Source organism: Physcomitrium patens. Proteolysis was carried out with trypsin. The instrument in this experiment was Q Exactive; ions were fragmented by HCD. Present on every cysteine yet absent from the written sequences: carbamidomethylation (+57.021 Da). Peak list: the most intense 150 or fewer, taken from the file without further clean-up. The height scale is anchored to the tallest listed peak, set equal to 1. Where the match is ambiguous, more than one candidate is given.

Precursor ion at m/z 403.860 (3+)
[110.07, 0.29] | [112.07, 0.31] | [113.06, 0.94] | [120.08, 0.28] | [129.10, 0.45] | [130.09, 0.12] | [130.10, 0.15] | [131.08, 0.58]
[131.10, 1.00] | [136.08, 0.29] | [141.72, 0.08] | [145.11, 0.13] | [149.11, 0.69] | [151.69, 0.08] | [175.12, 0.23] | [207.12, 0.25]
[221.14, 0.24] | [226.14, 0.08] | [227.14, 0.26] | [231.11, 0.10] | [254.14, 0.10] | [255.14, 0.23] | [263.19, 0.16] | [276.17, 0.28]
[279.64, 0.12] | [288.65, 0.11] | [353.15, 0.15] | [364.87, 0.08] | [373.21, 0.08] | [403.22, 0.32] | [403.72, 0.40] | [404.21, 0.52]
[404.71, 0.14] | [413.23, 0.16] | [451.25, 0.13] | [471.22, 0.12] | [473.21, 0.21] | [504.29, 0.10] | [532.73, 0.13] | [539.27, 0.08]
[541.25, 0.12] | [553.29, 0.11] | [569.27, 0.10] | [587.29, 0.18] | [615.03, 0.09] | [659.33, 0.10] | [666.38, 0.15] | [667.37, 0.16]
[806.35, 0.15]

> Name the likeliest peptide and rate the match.
1) KQFDDYHTR [99%]

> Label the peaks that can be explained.
175.12 y1, 276.17 y2, 413.23 y3, 207.12 y3++, 288.65 y4++, 279.64 y4-H2O++, 532.73 y8-NH3++, 120.08 b2-H2O++, 110.07 imm. H, 136.08 imm. Y

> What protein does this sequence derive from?
Serpin domain-containing protein (PHYPA_014885, A0A2K1JUA8), residues 231 to 239; the same sequence is also encoded elsewhere (other genes: 1).

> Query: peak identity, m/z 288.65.
The annotation at m/z 288.65 is y4++, which stands for the last 4 residues (YHTR), charge 2+.

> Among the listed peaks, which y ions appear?
y1, y2, y3 and y4.